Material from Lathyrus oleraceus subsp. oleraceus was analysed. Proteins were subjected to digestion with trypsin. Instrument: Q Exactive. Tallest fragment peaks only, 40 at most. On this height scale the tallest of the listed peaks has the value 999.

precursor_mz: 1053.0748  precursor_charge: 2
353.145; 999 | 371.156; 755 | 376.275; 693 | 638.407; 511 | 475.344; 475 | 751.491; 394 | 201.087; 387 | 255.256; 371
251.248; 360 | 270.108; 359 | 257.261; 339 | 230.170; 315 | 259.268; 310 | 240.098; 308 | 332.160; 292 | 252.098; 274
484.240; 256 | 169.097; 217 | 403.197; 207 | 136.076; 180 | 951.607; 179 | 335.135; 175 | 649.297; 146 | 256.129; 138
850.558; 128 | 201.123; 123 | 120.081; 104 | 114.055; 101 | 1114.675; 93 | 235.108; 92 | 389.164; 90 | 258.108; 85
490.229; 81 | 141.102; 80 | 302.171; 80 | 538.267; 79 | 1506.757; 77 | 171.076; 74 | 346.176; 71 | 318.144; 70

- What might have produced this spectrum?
  1. [Acetyl]-ASSTISPAYAYTVLYVK[TMT6plex] (0.99)

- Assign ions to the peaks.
    371.156 b4-H2O
  376.275 y1
  638.407 y3
  475.344 y2
  751.491 y4
  201.087 b2
  270.108 b3-H2O
  230.170 cleaved tag
  332.160 int PAY
  484.240 b5-H2O
  169.097 int PA
  403.197 int PAYA
  136.076 immonium Y
  951.607 y6
  256.129 int SPA
  850.558 y5
  201.123 int IS
  114.055 b1
  1114.675 y7
  235.108 int AY
  389.164 b4
  141.102 int PA-CO
  302.171 int STI

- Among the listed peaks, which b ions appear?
  b1, b2 and b4.